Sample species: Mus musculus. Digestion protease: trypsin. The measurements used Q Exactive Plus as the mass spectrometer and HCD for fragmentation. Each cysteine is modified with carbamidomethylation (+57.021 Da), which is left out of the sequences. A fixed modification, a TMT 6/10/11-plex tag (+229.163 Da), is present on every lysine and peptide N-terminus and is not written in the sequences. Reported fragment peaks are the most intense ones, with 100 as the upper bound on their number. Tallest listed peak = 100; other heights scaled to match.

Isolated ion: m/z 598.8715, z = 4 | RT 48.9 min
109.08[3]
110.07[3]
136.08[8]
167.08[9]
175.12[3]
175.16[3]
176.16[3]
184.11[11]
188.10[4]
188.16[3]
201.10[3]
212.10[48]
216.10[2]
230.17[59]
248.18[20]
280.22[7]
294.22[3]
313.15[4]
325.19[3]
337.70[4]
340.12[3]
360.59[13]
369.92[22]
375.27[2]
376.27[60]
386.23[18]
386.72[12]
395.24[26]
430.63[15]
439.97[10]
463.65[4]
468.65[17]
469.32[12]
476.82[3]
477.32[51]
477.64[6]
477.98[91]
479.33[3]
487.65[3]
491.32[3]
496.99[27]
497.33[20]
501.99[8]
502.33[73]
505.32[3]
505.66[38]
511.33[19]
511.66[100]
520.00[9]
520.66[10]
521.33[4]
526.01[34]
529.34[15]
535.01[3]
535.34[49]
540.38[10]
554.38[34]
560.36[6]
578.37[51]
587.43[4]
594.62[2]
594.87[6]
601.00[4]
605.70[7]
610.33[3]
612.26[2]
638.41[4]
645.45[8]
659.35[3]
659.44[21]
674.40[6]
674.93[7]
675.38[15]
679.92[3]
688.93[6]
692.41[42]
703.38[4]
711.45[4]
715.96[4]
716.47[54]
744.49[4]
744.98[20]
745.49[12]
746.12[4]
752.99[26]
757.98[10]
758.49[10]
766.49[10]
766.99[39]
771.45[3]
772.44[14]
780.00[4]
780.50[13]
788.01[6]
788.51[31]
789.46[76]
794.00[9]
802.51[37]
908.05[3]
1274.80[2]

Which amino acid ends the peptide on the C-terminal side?
Lysine (K).

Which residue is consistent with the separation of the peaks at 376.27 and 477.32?
The peaks are 101.05 apart, matching threonine (T) with residue mass 101.05.

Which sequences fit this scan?
KYKPLNTAPNTTK
Match confidence: 99%

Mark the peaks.
136.08 -> imm. Y | 184.11 -> internal PN-28 | 188.10 -> internal NT-28 | 212.10 -> internal PN | 216.10 -> internal NT | 230.17 -> tag ion | 294.22 -> b(1)(2+) | 313.15 -> internal PNT | 325.19 -> internal PLN | 337.70 -> y(4)-18(2+) | 369.92 -> b(3)(3+) | 376.27 -> y(1) | 386.23 -> y(5)-18(2+) | 386.72 -> y(5)-17(2+) | 395.24 -> y(5)(2+) | 439.97 -> b(5)(3+) | 477.32 -> y(2) | 477.98 -> b(6)(3+) | 511.66 -> b(7)(3+) | 535.34 -> b(8)(3+) | 554.38 -> b(3)(2+) | 560.36 -> y(3)-18 | 578.37 -> y(3) | 587.43 -> b(1) | 594.62 -> precursor-17(4+) | 594.87 -> precursor-17(4+) 13C | 605.70 -> b(10)(3+) | 659.44 -> b(5)(2+) | 674.40 -> y(4)-18 | 675.38 -> y(4)-17 | 692.41 -> y(4) | 716.47 -> b(6)(2+) | 757.98 -> b(7)-18(2+) | 758.49 -> b(7)-18(2+) 13C | 766.99 -> b(7)(2+) | 771.45 -> y(5)-18 | 772.44 -> y(5)-17 | 789.46 -> y(5) | 794.00 -> b(8)-17(2+) | 802.51 -> b(8)(2+) | 908.05 -> b(10)(2+)

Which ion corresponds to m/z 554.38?
The annotation at m/z 554.38 is b(3)(2+), which stands for the first 3 residues (KYK), charge 2+.

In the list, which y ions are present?
y1, y2, y3, y4 and y5.